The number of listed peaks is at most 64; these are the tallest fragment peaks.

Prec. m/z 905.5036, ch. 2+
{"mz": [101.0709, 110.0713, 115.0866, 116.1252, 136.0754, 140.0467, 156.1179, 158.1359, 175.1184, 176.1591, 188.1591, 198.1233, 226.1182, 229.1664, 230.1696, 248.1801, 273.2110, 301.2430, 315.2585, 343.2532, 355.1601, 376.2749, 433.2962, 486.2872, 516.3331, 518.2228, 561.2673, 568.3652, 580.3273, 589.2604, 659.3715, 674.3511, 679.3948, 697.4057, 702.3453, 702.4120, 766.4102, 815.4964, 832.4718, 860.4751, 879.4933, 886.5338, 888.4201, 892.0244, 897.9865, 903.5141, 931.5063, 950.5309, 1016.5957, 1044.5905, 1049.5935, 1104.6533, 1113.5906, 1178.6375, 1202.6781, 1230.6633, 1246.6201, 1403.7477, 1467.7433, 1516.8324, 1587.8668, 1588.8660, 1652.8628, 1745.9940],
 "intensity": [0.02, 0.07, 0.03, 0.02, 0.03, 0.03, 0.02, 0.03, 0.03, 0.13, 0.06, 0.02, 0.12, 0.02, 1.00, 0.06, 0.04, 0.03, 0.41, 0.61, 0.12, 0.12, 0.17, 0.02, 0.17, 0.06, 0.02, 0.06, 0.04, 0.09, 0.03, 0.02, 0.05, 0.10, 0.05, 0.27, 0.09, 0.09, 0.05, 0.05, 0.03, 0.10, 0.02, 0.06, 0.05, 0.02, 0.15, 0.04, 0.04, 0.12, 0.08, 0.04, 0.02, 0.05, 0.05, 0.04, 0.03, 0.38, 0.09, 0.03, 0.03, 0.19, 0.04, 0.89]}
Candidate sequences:
1. (tmt)-LPQEYAIWM(ox)GK(tmt) 0.99
Modifications: a TMT 6/10/11-plex tag on the N-terminus, oxidation on M9 and a TMT 6/10/11-plex tag on K11; Molecular formula: C79[13C]8H134N16[15N]2O21S; Monoisotopic mass: 1808.9901 Da; Precursor error: +1.4 ppm; Matched intensity: 69%; Bond coverage: 9 of 10; Protein match: Xaa-Pro dipeptidase (NEMVEDRAFT_v1g236342, A7RHF5); Residues: 100-110; Organism: Nematostella vectensis
Assignments: 230.1696: intact tag, 343.2532: b1, 315.2585: a1, 1403.7477: y10-CH4SO, 702.4120: y4-CH4SO, 516.3331: y3-CH4SO, 433.2962: y2, 931.5063: b6, 1044.5905: b7, 376.2749: y1, 355.1601: int. PQE, 697.4057: b4, 886.5338: y6-CH4SO, 589.2604: int. PQEYA, 815.4964: y5-CH4SO, 1467.7433: y10, 766.4102: y4, 1049.5935: y7-CH4SO, 518.2228: int. PQEY, 568.3652: b3, 679.3948: b4-H2O, 702.3453: int. PQEYAI, 860.4751: b5, 832.4718: a5, 1178.6375: y8-CH4SO, 1202.6781: a8, 1230.6633: b8, 580.3273: y3, 1016.5957: a7, 950.5309: y6, 136.0754: imm Y, 879.4933: y5, 1113.5906: y7, 101.0709: imm Q, 903.5141: a6

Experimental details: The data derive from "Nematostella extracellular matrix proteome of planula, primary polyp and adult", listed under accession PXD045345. Origin (species): Nematostella vectensis. Sample conditions: material: decellularized mesoglea (extracellular matrix). enzyme=trypsin. The experiment used Q Exactive as its mass spectrometer.